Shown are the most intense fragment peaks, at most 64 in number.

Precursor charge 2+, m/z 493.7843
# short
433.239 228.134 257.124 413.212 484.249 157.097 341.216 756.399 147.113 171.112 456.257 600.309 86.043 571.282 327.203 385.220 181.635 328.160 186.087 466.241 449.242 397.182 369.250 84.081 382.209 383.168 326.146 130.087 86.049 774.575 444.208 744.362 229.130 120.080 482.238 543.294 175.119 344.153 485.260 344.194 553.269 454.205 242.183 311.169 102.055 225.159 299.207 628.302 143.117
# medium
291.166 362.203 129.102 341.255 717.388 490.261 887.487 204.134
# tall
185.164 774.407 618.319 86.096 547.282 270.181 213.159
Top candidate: VIGVAGGAASGK (99%)
Formula: C42H75N13O14
Theoretical neutral mass: 985.5556 Da
Share of listed intensity explained: 89%
Stretches of unproven order: none
Annotated peaks: 84.081 imm. K-NH3; 86.096 imm. L/I; 129.102 y1-H2O; 130.087 y1-NH3; 143.117 internal IG-CO; 147.113 y1; 157.097 internal GV; 171.112 internal IG; 185.164 a2; 186.087 internal AGG; 204.134 y2; 213.159 b2; 228.134 internal GVA; 242.183 a3; 257.124 internal AGGA; 270.181 b3; 291.166 y3; 341.216 internal IGVA; 341.255 a4; 344.194 y4-H2O; 362.203 y4; 369.250 b4; 433.239 y5; 490.261 y6; 547.282 y7; 600.309 y8-H2O; 618.319 y8; 717.388 y9; 756.399 y10-H2O; 774.407 y10; 887.487 y11

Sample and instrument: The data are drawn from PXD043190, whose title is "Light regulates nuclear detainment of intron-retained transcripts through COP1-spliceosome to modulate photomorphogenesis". The sample material stems from Arabidopsis thaliana. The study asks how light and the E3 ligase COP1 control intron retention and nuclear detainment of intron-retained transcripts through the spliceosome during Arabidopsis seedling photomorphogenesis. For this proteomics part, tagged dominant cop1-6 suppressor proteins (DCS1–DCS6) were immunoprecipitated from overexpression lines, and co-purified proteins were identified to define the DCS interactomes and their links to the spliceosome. Conditions of this sample: genotype: DCS3 overexpression (HA tag); treatment: immunoprecipitation bait DCS3 (HA tag). The protein sample was treated with trypsin for digestion. The instrument in this experiment was Orbitrap Fusion; ions were fragmented by HCD.